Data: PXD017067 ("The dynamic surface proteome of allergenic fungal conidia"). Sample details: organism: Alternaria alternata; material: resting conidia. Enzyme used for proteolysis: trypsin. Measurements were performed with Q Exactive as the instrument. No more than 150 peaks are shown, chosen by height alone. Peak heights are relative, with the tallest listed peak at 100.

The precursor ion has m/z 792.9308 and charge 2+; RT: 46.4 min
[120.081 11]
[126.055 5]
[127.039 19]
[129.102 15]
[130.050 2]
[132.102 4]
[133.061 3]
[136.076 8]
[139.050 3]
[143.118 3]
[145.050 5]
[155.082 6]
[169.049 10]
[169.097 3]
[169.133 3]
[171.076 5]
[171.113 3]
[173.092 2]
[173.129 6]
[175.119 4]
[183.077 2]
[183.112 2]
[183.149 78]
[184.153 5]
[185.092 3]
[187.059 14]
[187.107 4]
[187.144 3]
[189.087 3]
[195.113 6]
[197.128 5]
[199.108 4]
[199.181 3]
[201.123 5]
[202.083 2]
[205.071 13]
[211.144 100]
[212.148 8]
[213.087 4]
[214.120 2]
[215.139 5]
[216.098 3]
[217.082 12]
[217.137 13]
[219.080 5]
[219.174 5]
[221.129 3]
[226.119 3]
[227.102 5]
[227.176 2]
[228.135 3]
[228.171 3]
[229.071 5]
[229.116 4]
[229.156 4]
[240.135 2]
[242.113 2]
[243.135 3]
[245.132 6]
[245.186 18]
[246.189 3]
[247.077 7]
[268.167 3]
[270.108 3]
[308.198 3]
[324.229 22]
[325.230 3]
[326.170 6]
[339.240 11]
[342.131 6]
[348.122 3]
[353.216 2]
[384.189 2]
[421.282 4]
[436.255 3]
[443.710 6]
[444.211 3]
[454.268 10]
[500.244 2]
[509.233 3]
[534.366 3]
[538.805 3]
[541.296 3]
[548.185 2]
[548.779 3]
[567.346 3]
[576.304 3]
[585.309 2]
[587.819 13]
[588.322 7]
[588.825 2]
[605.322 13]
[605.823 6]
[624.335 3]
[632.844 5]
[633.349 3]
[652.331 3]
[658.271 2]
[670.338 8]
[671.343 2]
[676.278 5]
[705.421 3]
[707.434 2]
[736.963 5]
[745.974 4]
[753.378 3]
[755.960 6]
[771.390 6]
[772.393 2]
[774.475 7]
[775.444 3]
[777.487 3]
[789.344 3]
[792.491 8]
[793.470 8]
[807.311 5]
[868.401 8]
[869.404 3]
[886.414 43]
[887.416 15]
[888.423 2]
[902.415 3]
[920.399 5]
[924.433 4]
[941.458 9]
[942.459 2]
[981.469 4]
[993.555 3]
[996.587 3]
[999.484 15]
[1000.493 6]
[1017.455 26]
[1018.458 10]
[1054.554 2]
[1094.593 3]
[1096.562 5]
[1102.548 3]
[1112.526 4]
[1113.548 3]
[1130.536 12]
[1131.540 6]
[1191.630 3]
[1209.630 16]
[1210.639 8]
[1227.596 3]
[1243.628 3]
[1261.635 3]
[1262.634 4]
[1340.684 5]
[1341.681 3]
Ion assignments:
132.102: y1 +L
245.186: y2 +L
1261.635: y11
211.144: b2 +IP
324.229: b3 +I
421.282: b4 +P
534.366: b5 +L
777.487: b7 +KD
993.555: b9 +SE
1209.630: b11 +TD
605.322: b11^2
1340.684: b12 +M
227.176: y2-H2O
1243.628: y11-H2O
538.805: b10-H2O^2
1191.630: b11-H2O
183.149: a2
308.198: internal PIP
339.240: internal PLK
348.122: internal TDM
454.268: internal PLKD
541.296: internal PLKDS
670.338: internal PLKDSE
184.153: a2+i
212.148: b2+i
246.189: y2+i
325.230: b3+i
605.823: b11^2+i
671.343: internal PLKDSE+i
1210.639: b11+i
1262.634: y11+i
1341.681: b12+i
Candidate peptides:
- IPIPLKDSETDMLL	near certain
Theoretical neutral mass: 1583.8480 Da | Precursor error: -0.6 ppm | Matched intensity: 36% | Order not fixed by the main ion series: I1-P2, K6-D7, S8-E9, T10-D11